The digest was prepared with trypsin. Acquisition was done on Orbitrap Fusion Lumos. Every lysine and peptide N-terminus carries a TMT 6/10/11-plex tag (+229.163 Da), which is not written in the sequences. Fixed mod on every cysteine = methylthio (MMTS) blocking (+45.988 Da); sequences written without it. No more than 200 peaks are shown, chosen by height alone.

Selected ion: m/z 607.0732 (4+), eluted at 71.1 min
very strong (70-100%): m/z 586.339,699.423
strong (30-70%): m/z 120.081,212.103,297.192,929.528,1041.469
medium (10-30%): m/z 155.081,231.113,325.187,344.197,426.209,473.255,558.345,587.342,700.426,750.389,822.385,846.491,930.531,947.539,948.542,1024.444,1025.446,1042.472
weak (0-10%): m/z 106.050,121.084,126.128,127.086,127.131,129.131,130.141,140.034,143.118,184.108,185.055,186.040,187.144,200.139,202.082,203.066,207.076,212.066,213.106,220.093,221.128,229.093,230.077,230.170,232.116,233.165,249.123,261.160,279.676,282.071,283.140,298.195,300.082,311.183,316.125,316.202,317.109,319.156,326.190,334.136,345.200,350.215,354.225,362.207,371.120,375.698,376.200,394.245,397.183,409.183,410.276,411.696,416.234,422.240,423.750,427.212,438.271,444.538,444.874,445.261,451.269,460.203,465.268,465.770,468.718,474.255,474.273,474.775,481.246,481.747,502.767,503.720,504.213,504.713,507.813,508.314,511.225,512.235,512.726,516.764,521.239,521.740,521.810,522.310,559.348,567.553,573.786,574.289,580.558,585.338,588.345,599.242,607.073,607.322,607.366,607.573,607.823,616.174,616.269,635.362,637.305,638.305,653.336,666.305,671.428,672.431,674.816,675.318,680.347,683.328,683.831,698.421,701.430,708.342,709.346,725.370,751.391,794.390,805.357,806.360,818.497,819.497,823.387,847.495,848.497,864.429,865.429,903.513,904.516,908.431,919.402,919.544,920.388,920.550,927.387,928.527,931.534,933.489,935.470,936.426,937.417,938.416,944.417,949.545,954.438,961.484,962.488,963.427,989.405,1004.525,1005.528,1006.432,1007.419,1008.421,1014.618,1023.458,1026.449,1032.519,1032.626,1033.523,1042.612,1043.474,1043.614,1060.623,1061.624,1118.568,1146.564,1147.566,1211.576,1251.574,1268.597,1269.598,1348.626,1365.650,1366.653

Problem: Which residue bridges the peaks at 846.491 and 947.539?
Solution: The distance between the peaks is 101.048, which fits the residue mass of threonine (T), 101.048.

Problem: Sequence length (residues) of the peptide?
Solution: 22 residues.

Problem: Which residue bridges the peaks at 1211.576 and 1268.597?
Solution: The interval measures 57.021 and matches glycine (G), residue mass 57.021.

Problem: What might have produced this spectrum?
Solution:
* GEGILFTLPGGIPGRDPNANNS (prob. 99%)

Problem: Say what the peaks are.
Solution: 106.050 is y1; 120.081 is imm. F; 121.084 is imm. F isotope; 126.128 is reporter ion; 127.086 is internal PG-CO; 127.131 is reporter ion; 129.131 is reporter ion; 130.141 is reporter ion; 155.081 is internal PG; 184.108 is internal PN-CO; 202.082 is y2-H2O; 203.066 is y2-NH3; 212.103 is internal PN; 213.106 is internal PN isotope; 220.093 is y2; 221.128 is internal FT-CO; 229.093 is internal NN; 230.170 is tag ion; 231.113 is internal FT-H2O; 232.116 is internal FT-H2O isotope; 233.165 is internal LF-CO; 249.123 is internal FT; 261.160 is internal LF; 283.140 is internal PNA; 311.183 is internal PGR; 316.125 is y3-H2O; 317.109 is y3-NH3; 325.187 is internal LPGG; 326.190 is internal LPGG isotope; 334.136 is y3; 344.197 is internal LFT-H2O; 345.200 is internal LFT-H2O isotope; 362.207 is internal LFT; 397.183 is internal PNAN; 416.234 is b2; 422.240 is internal PGGIP; 426.209 is internal PGRD; 427.212 is internal PGRD isotope; 445.261 is a3; 473.255 is b3; 474.255 is b3 isotope; 511.225 is internal PNANN; 512.235 is y10-H2O++; 512.726 is y10-NH3++; 521.239 is y10++; 521.740 is y10++ isotope; 558.345 is a4; 559.348 is a4 isotope; 586.339 is b4; 587.342 is b4 isotope; 588.345 is b4 2nd isotope; 599.242 is y6-NH3; 607.073 is precursor++++; 607.322 is precursor++++ isotope; 607.573 is precursor++++ 2nd isotope; 607.823 is precursor++++ 3rd isotope; 616.269 is y6; 637.305 is internal PGRDPN; 638.305 is internal PGRDPN isotope; 671.428 is a5; 672.431 is a5 isotope; 674.816 is y14-NH3++; 675.318 is y14-NH3++ isotope; 683.328 is y14++; 683.831 is y14++ isotope; 699.423 is b5; 700.426 is b5 isotope; 701.430 is b5 2nd isotope; 818.497 is a6; 819.497 is a6 isotope; 846.491 is b6; 847.495 is b6 isotope; 848.497 is b6 2nd isotope; 919.544 is a7; 920.550 is a7 isotope; 927.387 is y9-NH3; 929.528 is b7-H2O; 930.531 is b7-H2O isotope; 931.534 is b7-H2O 2nd isotope; 944.417 is y9; 947.539 is b7; 948.542 is b7 isotope; 949.545 is b7 2nd isotope; 1023.458 is y10-H2O; 1024.444 is y10-NH3; 1025.446 is y10-NH3 isotope; 1026.449 is y10-NH3 2nd isotope; 1032.626 is a8; 1041.469 is y10; 1042.472 is y10 isotope; 1042.612 is b8-H2O; 1043.474 is y10 2nd isotope; 1043.614 is b8-H2O isotope; 1060.623 is b8; 1061.624 is b8 isotope; 1211.576 is y12; 1251.574 is y13-NH3; 1268.597 is y13; 1269.598 is y13 isotope; 1348.626 is y14-NH3; 1365.650 is y14; 1366.653 is y14 isotope